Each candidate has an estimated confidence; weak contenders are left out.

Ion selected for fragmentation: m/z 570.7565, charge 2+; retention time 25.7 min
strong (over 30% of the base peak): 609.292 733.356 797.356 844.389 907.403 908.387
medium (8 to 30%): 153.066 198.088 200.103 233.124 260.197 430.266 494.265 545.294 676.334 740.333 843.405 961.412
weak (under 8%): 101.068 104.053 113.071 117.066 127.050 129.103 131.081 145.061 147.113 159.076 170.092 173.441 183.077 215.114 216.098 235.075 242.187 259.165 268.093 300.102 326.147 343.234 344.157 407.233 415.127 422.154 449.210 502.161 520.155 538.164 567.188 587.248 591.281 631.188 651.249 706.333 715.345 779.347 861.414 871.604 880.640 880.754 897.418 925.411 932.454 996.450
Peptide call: GSAQGMDSM(+15.99)LK (confidence 0.99)
Modifications: oxidation on M9; Monoisotopic mass: 1139.4951 Da; Mass error: +2.9 ppm; Intensity explained: 77%; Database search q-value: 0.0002; Taxon: Homo sapiens; Stretches of unproven order: G1-S2
Annotation: {"y1": 147.11, "y2": 260.20, "y3": 407.23, "y4": 494.27, "y5": 609.29, "y6": 740.33, "y7": 797.36, "y8": 925.41, "y9": 996.45, "b2": 145.06, "b3": 216.10, "b4": 344.16, "y1-H2O": 129.10, "y2-H2O": 242.19, "y3-CH4SO": 343.23, "y4-CH4SO": 430.27, "y5-CH4SO": 545.29, "y5-H2O": 591.28, "y6-CH4SO": 676.33, "y7-CH4SO": 733.36, "y7-H2O": 779.35, "y8-CH4SO": 861.41, "y8-H2O": 907.40, "y8-NH3": 908.39, "y9-CH4SO": 932.45, "b2-H2O": 127.05, "b3-H2O": 198.09, "b4-H2O": 326.15, "a2": 117.07, "internal-SA-CO": 131.08, "internal-SA": 159.08, "internal-AQ": 200.10, "internal-SM(+15.99)": 235.08, "immonium M": 104.05}

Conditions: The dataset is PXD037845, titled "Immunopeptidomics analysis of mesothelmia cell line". Source organism: Homo sapiens. HLA class I immunopeptidome of a patient-derived epithelioid mesothelioma cell line, explored to find candidate tumor antigens (cancer testis antigens, endogenous retrovirus-derived and modified peptides) for vaccines. HLA-I peptides were immunoprecipitated from one cell line and fractionated into 10 pooled RP-HPLC fractions, each analysed by LC-MS/MS. Digestion protocol: none (no protease). The data come from Orbitrap Fusion.